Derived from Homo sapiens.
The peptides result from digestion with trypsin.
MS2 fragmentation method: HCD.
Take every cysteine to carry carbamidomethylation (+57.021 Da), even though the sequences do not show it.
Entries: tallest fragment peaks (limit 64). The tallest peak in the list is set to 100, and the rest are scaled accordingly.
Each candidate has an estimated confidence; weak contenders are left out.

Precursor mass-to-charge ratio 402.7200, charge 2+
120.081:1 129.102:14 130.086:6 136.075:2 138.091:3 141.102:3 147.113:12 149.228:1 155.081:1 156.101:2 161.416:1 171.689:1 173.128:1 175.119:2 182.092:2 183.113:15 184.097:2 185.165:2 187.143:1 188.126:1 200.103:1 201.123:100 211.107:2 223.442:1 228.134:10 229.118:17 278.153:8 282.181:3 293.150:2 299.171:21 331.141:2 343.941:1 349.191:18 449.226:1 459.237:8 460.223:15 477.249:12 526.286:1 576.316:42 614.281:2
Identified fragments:
147.113 y1
278.153 y2
349.191 y3
477.249 y4
576.316 y5
229.118 b2
129.102 y1-H2O
130.086 y1-NH3
459.237 y4-H2O
460.223 y4-NH3
211.107 b2-H2O
201.123 a2
200.103 int(QA)
228.134 int(VQ)
299.171 int(VQA)
331.141 int(QAM)
Shortlist:
  DLVQAMK (confidence 0.90)
Modifications: none | Formula: C34H61N9O11S | Bond coverage: 5 of 6 | Taxon: Homo sapiens | Neutral mass: 803.425 Da | Residues the ladder does not order: D1-L2